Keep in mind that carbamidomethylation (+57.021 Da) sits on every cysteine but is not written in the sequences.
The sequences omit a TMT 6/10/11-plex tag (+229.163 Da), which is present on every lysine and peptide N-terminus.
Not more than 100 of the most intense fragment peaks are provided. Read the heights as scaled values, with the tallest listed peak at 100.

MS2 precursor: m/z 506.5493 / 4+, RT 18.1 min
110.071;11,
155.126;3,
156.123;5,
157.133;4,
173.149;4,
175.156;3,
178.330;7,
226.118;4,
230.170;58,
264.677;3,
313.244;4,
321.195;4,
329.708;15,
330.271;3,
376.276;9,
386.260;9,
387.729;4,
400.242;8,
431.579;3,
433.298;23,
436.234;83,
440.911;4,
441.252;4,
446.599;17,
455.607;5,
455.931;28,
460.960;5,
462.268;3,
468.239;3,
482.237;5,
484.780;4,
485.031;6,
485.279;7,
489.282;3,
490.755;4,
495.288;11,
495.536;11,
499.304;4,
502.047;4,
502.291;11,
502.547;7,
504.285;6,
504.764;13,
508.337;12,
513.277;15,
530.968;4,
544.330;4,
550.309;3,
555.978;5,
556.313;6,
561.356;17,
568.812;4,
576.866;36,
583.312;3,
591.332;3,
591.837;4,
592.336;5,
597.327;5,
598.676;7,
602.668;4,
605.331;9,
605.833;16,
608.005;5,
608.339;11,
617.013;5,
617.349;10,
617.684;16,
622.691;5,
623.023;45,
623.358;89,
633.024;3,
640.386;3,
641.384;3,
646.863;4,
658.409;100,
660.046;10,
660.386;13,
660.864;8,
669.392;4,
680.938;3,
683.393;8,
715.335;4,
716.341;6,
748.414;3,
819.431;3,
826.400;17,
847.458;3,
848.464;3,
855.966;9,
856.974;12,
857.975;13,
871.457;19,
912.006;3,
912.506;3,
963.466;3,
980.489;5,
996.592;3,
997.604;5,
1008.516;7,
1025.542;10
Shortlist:
1. GGR(me2)GGGGDHKPQGK (85%)
2. something unlisted (15%)
PTMs: dimethylation on R3
Chemical formula: C78[13C]12H150N25[15N]3O24
Mass error: -0.5 ppm
Cleavages seen: 7 of 13
Protein: Nucleolin (NCL, P19338)
Position in protein: 692-705
Neutral mass: 2022.168 Da
Fragment ions: y1+ +K = 376.276, y2+ +G = 433.298, y3+ +Q = 561.356, y4+ +P = 658.409, y4++ = 329.708, y5++ +K = 508.337, y6++ +H = 576.866, b3++ +GGR(me2) = 264.677, b8+ = 871.457, b8++ = 436.234, b9+ +H = 1008.516, b9++ = 504.764, b10++ +K = 683.393, b10+++ = 455.931, b12+++ +PQ = 530.968, y3-NH3+ = 544.330, y4-NH3+ = 641.384, y4-NH3++ = 321.195, prec-H2O++++ = 502.047, prec-NH3++++ = 502.291, immonium H = 110.071, intact tag = 230.170

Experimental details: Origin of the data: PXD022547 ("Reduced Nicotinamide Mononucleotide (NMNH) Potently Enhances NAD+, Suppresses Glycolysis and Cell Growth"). Sample source (organism): Homo sapiens. Sample details: material: cultured cells. Proteins were digested with trypsin. Spectra from Orbitrap Fusion Lumos, fragmentation method HCD.